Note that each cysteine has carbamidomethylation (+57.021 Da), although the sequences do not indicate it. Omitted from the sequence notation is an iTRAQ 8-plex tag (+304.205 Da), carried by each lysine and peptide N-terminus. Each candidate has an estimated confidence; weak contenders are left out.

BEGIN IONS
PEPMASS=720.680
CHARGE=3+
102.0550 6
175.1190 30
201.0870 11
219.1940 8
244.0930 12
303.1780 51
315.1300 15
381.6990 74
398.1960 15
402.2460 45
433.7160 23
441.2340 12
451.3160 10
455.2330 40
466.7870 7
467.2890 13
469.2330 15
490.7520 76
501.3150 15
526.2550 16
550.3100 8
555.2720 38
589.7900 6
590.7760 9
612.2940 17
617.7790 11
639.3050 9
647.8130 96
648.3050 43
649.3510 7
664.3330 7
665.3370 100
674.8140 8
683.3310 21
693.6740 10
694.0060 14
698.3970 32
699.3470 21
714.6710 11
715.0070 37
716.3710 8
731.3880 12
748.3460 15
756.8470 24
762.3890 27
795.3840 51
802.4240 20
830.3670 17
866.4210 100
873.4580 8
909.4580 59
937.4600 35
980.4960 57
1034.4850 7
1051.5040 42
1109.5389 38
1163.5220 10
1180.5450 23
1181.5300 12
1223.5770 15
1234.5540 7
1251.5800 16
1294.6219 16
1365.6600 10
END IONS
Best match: GSTDPFAENAAM[+15.9949]M[+15.9949]VVQR [0.99]
Modified residues: oxidation on M12 and oxidation on M13 | Elemental formula: C83[13C]7H146N25[15N]O31S2 | Monoisotopic mass: 2159.0294 Da | Matched intensity: 61% | Source protein: SET domain-containing protein (PTTT1_LOCUS2480, A0A8J9RY90) | Position in protein: 230-246 | Protein's organism: Phaeodactylum tricornutum | Precursor neutral mass: 2159.018 Da
Labelled peaks:
102.06  imm. E
175.12  y1
201.09  internal-AE
244.09  internal-EN
303.18  y2
315.13  internal-AEN
398.20  y6++
402.25  y3
433.72  y7++
469.23  y8++
501.32  y4
526.26  y9++
550.31  b3
590.78  y10++
617.78  y11-NH3++
665.34  b4
699.35  precursor-CH4SO+++
715.01  precursor-NH3+++
731.39  y6-CH4SO
762.39  b5
795.38  y6
802.42  y7-CH4SO
866.42  y7
873.46  y8-CH4SO
909.46  b6
937.46  y8
980.50  b7
1034.49  y9-NH3
1051.50  y9
1109.54  b8
1163.52  y10-NH3
1180.55  y10
1223.58  b9
1234.55  y11-NH3
1251.58  y11
1294.62  b10
1365.66  b11

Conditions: The sample is from Phaeodactylum tricornutum. Conditions of this sample: material: cells. The digestion used trypsin. The instrument was LTQ Orbitrap Velos.